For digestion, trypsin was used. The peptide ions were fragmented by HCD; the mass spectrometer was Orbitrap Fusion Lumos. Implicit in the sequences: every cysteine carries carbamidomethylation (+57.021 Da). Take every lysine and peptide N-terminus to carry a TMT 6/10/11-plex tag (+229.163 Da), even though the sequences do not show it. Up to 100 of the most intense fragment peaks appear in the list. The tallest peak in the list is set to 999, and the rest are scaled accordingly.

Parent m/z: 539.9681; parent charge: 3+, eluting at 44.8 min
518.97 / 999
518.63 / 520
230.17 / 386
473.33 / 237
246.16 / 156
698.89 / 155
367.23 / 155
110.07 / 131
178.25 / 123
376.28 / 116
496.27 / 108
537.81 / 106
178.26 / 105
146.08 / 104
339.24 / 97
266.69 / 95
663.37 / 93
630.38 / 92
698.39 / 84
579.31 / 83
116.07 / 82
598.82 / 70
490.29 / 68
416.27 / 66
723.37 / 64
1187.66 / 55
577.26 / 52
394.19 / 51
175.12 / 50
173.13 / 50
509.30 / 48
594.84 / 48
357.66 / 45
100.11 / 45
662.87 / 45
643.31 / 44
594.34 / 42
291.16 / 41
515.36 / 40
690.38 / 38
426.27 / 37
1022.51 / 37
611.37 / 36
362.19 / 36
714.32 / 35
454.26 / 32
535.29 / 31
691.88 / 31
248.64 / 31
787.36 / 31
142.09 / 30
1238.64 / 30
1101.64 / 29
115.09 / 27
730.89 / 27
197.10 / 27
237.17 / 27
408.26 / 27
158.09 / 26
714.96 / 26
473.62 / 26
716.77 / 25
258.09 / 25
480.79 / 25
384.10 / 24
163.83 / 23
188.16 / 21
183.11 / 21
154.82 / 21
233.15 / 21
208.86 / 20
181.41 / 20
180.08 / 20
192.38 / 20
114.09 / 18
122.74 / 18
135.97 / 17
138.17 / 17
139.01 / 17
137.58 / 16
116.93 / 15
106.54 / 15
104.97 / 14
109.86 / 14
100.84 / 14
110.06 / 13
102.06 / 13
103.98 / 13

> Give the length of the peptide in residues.
Residues: 10.

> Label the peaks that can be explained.
y1 376.28
y2^2 266.69
y5^2 416.27
y6^2 480.79
y7^2 509.30
b1 367.23
b2 454.26
b5 787.36
b5^2 394.19
y2-NH3 515.36
y3-NH3 630.38
y9-CH4SO 1187.66
b5-CH4SO 723.37
a1 339.24
a2 426.27
prec-CH4SO^3 518.63
Imm-E 102.06
Imm-H 110.07
cleaved tag 230.17

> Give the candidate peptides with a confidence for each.
HSM[Oxidation]GEALDRK
Certainty: almost certain
Other possibilities: none

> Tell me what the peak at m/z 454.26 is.
m/z 454.26 is labelled b2, which refers to the first 2 residues (HS), charge 1+.

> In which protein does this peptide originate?
Outer membrane efflux protein (Dhaf_4480, B8FWI3), residues 192 to 201.

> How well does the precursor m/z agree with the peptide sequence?
Error +7.1 ppm vs. calculated m/z 539.9643.